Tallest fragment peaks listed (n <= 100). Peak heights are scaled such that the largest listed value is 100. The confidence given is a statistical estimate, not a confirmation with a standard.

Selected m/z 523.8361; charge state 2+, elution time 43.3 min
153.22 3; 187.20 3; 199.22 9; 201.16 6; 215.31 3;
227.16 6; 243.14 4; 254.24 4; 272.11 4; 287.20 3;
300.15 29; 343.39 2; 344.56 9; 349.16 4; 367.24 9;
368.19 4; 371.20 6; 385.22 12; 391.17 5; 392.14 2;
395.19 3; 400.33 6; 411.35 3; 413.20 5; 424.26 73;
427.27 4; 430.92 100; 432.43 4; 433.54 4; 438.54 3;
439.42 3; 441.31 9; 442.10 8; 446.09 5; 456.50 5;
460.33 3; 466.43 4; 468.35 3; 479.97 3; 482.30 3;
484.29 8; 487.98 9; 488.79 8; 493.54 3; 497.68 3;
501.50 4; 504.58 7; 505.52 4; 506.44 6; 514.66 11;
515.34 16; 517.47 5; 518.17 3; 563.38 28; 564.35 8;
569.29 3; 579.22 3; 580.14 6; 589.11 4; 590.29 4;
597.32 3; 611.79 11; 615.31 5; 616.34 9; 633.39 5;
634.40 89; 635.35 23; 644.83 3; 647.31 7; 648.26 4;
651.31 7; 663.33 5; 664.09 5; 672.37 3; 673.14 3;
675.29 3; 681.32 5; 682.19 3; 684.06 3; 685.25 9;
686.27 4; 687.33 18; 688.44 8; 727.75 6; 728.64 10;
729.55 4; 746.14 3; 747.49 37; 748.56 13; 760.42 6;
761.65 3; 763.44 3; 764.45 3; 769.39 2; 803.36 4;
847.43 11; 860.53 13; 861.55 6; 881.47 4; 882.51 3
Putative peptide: ADLIAYLK[Label:13C(6)]K[Label:13C(6)]
ID confidence: very strong
Calculated monoisotopic mass: 1045.6574 Da; Mass error: +0.2 ppm; Matched intensity: 47%; Bonds covered: 6 of 8; From protein: Cytochrome c, somatic (Cycs, P62897); Residues: 93-101; Measured neutral mass: 1045.658 Da
Identified fragments: 272.11 is a3, 287.20 is y2, 300.15 is b3, 385.22 is a4, 395.19 is b4-H2O, 400.33 is y3, 413.20 is b4, 430.92 is y7++, 484.29 is b5, 514.66 is precursor-H2O++, 563.38 is y4, 564.35 is y4 13C, 634.40 is y5, 635.35 is y5 13C, 647.31 is b6, 648.26 is b6 13C, 747.49 is y6, 748.56 is y6 13C, 760.42 is b7, 860.53 is y7, 861.55 is y7 13C

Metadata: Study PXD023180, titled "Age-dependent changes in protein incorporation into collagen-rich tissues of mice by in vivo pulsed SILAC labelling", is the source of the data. Origin (species): Mus musculus. Experimental condition: treatment: pulsed SILAC heavy lysine diet. Digestion enzyme: trypsin. The technique used to fragment the peptides was CID. Expect fragment mass errors of up to 0.5 m/z.